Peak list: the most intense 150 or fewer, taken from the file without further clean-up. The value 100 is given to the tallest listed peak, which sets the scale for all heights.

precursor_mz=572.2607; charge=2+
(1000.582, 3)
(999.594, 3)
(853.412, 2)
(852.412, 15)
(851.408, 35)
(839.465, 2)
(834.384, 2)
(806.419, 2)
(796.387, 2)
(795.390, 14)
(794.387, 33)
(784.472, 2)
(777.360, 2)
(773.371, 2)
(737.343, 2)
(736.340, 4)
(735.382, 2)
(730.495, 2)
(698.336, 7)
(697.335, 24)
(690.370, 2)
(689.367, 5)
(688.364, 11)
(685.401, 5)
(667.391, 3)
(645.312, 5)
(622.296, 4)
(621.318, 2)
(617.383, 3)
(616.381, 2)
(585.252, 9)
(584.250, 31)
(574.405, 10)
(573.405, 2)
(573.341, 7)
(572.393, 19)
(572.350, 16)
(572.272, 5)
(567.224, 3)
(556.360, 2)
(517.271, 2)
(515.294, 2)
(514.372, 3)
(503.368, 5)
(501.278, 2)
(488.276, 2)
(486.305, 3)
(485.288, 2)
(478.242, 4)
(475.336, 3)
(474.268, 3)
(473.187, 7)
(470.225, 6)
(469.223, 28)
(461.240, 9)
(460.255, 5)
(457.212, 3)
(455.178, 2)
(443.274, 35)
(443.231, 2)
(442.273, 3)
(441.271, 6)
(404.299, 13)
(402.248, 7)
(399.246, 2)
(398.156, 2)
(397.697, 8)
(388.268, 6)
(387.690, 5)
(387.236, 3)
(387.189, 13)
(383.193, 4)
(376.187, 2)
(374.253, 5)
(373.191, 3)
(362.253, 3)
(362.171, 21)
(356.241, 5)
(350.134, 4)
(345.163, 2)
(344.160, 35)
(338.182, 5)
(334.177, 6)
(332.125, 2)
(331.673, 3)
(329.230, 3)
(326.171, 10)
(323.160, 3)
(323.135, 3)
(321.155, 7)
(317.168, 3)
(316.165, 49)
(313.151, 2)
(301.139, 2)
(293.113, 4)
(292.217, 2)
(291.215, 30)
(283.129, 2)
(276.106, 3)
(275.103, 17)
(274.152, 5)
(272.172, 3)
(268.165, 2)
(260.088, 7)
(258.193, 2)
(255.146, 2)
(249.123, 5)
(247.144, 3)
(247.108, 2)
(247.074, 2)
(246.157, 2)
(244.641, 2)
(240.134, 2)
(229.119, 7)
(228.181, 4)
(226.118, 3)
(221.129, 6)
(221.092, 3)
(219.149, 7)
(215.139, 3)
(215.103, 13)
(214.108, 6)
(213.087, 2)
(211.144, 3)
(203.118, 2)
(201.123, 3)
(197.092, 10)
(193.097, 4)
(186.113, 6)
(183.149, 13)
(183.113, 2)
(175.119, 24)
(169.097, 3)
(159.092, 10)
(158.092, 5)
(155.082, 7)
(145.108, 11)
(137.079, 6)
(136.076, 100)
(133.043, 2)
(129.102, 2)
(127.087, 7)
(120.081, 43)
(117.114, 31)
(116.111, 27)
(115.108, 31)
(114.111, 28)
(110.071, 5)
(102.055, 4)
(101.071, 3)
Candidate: [+42.0106]-SYGPLDMYR
Confidence in the match: 0.99
Elemental formula: C51H74N12O16S; Explained intensity: 44%; Bond coverage: 7 of 8; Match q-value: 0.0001; Source protein: Syntaxin-12 (Stx12, Q9ER00); Protein positions: 2-10; Protein's organism: Mus musculus
Fragment assignments: 102.055 is a1, 114.111 is reporter ion, 115.108 is reporter ion, 116.111 is reporter ion, 117.114 is reporter ion, 136.076 is immonium Y, 137.079 is immonium Y isotope, 158.092 is y1-NH3, 175.119 is y1, 268.165 is internal-GPL, 275.103 is b2-H2O, 276.106 is b2-H2O isotope, 293.113 is b2, 321.155 is y2-NH3, 326.171 is internal-PLD, 332.125 is b3-H2O, 338.182 is y2, 350.134 is b3, 383.193 is internal-GPLD, 397.697 is y6++, 457.212 is internal-PLDM, 469.223 is y3, 470.225 is y3 isotope, 567.224 is y4-NH3, 584.250 is y4, 585.252 is y4 isotope, 697.335 is y5, 698.336 is y5 isotope, 777.360 is y6-NH3, 794.387 is y6, 795.390 is y6 isotope, 796.387 is y6 2nd isotope, 834.384 is y7-NH3, 851.408 is y7, 852.412 is y7 isotope, 853.412 is y7 2nd isotope

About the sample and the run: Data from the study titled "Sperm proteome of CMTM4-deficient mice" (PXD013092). The sample was prepared from Mus musculus. Sample conditions: material: sperm; itraq mix: Cmtm4 knockout and wild type. Proteins were subjected to digestion with trypsin. Measurements were performed with Q Exactive as the instrument.